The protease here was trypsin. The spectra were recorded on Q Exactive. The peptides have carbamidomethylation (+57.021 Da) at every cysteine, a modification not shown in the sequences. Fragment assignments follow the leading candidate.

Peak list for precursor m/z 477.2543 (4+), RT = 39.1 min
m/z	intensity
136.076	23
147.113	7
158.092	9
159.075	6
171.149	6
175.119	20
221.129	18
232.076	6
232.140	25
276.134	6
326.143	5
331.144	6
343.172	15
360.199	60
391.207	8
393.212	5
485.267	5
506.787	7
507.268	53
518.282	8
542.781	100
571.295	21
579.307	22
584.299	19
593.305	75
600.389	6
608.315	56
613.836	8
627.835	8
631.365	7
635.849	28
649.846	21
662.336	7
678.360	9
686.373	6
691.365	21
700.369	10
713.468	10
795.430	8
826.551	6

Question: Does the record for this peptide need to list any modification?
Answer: None to report.

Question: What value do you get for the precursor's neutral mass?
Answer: 1904.988 Da [(m/z − 1.00728) × 4].

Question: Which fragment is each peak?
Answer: 158.092 [y1-NH3+], 175.119 [y1+], 232.140 [y2+], 276.134 [int. FQ], 343.172 [y3-NH3+], 360.199 [y3+], 391.207 [b3+], 485.267 [b8++], 507.268 [y4+], 542.781 [b9++], 584.299 [b10-H2O++], 593.305 [b10++], 608.315 [y5+], 649.846 [b11++], 691.365 [b12-H2O++], 700.369 [b12++]

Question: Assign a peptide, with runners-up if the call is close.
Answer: FSRPVRPEDTITFQGR
Probability correct: 0.99